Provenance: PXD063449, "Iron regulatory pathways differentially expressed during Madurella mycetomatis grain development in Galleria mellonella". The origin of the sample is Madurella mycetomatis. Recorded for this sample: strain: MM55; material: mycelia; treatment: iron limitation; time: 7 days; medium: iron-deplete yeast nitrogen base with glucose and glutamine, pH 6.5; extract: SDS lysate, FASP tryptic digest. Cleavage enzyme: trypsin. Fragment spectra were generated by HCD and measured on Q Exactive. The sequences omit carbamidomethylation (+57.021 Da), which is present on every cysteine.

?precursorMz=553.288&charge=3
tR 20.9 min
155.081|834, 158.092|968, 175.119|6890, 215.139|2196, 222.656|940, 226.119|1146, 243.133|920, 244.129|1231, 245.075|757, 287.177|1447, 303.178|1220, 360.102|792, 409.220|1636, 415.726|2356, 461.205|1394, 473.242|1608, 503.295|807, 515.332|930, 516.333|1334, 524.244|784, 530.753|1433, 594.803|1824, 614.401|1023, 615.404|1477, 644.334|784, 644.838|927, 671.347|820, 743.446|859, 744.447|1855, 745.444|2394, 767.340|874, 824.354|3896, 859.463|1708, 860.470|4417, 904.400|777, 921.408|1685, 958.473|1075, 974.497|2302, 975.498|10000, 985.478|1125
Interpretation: LEQVKDDAADEIRR
Reliability: 99%
Formula: C68H116N22O26 | Matched intensity: 32% | Cleavages seen: 9 of 13
Ion assignments: y1-NH3 158.092; y1 175.119; a2 215.139; y3^2 222.656; b2 243.133; y4^2 287.177; y7^2 415.726; y8^2 473.242; y9^2 530.753; y10^2 594.803; y11^2 644.334; y11^2 M+1 644.838; y5-NH3 671.347